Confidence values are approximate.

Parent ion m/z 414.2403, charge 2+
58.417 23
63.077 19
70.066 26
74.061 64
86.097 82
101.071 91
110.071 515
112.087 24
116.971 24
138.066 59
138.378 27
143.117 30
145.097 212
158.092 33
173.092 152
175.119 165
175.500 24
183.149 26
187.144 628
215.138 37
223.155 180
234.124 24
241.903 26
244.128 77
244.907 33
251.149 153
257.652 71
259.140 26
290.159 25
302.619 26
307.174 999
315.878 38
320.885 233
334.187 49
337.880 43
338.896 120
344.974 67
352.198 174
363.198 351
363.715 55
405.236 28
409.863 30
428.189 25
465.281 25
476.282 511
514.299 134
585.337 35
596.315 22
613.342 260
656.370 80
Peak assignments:
- 74.061: a1+
- 86.097: imm L/I
- 110.071: imm H
- 112.087: imm R-NH3
- 158.092: y1-NH3+
- 175.119: y1+
- 187.144: a2+
- 215.138: b2+
- 223.155: internal LH-CO
- 251.149: internal LH
- 259.140: y2-NH3+
- 307.174: y5++
- 334.187: b3-H2O+
- 352.198: b3+
- 363.198: y3+
- 363.715: y6++
- 405.236: prec-H2O++
- 465.281: b4+
- 476.282: y4+
- 596.315: y5-NH3+
- 613.342: y5+
Best hit: TLHISTR
Reliability: confident
Competing matches: none found
Chemical formula: C35H62N12O11; Monoisotopic mass: 826.4661 Da; Taxon: Aspergillus brasiliensis; Measured neutral mass: 826.466 Da
Looks chimeric with: TAAAPIER (2+, m/z 414.73): b2+ 173.092, b3+ 244.128, y4+ 514.299, y5+ 585.337, y6+ 656.370

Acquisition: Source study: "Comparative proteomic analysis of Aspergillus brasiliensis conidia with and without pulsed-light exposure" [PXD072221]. Sample organism: Aspergillus brasiliensis CBS 101740. Sample details: strain: CBS 101740; material: conidia; treatment: pulsed light; dose: 1.24 J/cm2. The digest was prepared with trypsin. The data come from Q Exactive HF.